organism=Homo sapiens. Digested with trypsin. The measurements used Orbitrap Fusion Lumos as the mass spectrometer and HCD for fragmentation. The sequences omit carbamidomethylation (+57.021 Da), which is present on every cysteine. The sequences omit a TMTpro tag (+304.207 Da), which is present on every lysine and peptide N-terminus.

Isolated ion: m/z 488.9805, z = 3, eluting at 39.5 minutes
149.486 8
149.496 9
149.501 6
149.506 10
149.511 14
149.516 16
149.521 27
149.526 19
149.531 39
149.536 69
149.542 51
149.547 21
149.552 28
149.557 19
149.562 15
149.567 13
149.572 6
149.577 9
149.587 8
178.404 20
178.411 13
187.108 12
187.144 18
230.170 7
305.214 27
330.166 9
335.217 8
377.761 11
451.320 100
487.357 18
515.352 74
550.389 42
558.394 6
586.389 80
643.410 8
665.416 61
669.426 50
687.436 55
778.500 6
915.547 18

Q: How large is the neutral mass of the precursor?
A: 1463.920 Da, where the mass equals 3 times (m/z − 1.00728).

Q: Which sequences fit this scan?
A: PIATIDVK - very high

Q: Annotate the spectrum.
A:
y1 +K: 451.32
y2 +V: 550.39
y3 +D: 665.42
y4 +I: 778.50
b2 +PI: 515.35
b3 +A: 586.39
b4 +T: 687.44
b6 +ID: 915.55
b4-H2O: 669.43
a2: 487.36
a3: 558.39
int. TID: 330.17
tag ion: 305.21